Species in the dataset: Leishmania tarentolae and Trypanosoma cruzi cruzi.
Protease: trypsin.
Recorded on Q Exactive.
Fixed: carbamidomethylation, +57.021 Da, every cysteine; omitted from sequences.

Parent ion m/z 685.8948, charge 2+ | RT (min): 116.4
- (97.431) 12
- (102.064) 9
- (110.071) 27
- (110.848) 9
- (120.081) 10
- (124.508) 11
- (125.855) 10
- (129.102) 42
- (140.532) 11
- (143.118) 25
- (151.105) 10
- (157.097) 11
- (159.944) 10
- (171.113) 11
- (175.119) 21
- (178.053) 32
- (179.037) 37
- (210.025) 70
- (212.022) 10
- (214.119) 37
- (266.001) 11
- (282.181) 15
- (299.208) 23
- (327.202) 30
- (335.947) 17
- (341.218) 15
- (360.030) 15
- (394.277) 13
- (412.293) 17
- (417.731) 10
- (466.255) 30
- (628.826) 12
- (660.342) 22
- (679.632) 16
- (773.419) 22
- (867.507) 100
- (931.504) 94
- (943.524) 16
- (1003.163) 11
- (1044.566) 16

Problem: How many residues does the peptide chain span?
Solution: Length: 13 residues.

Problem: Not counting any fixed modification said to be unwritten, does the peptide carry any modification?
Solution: Yes, the peptide carries oxidation on M7.

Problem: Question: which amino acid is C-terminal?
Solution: Arginine, i.e. R.

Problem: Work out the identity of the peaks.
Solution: 175.119 y1 +R | 417.731 y7++ | 931.504 y8 +P | 466.255 y8++ | 157.097 b2 +GV | 214.119 b3 +G | 327.202 b4 +L | 867.507 y8-CH4SO | 129.102 a2 | 299.208 a4

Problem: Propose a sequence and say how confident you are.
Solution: GVGLLPM[+15.9949]QLALSR, probability 0.99